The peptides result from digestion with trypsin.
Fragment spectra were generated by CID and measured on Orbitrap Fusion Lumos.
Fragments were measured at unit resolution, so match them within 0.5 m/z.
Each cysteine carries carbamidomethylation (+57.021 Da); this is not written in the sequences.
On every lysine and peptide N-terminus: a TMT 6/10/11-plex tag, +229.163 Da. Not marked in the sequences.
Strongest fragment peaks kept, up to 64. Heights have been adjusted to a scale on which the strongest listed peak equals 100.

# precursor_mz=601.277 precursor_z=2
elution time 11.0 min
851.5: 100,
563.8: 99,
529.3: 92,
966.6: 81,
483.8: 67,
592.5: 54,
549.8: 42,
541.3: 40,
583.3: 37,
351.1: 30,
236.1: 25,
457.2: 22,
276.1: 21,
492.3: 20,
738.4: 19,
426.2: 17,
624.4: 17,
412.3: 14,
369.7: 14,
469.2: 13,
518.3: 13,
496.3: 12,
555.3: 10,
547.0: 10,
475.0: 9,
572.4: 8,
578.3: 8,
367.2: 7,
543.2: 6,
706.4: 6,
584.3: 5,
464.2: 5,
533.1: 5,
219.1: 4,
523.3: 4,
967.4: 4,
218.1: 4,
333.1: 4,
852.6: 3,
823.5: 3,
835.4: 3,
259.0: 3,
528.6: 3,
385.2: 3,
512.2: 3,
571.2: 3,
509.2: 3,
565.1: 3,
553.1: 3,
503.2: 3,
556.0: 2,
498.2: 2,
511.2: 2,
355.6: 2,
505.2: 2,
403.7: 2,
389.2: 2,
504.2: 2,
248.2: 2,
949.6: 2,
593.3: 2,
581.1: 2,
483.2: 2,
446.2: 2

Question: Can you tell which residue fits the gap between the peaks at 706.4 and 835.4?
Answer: The observed gap, 129.0, agrees with the residue mass of glutamate (E), 129.0.

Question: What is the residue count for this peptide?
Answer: Peptide length = 8 residues.

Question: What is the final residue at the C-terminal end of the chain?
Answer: G, glycine.

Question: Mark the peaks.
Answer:
| m/z | ion |
|---|---|
| 218.1 | y2-18 |
| 219.1 | y2-17 |
| 236.1 | y2 |
| 333.1 | y3-18 |
| 351.1 | y3 |
| 367.2 | b1 |
| 369.7 | b4(2+) |
| 426.2 | b5(2+) |
| 446.2 | y4-18 |
| 464.2 | y4 |
| 483.8 | b6(2+) |
| 496.3 | b2 |
| 563.8 | b7(2+) |
| 578.3 | y5 |
| 592.5 | prec-18(2+) |
| 624.4 | b3 |
| 706.4 | y6 |
| 738.4 | b4 |
| 823.5 | a5 |
| 835.4 | y7 |
| 851.5 | b5 |
| 852.6 | b5 iso1 |
| 949.6 | b6-17 |
| 966.6 | b6 |
| 967.4 | b6 iso1 |

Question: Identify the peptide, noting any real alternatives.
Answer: HEQNIDCG
Est. probability: 99%

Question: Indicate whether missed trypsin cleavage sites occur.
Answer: Missed sites: 0.

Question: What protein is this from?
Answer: Calreticulin (CALR, P27797), residues 99 to 106.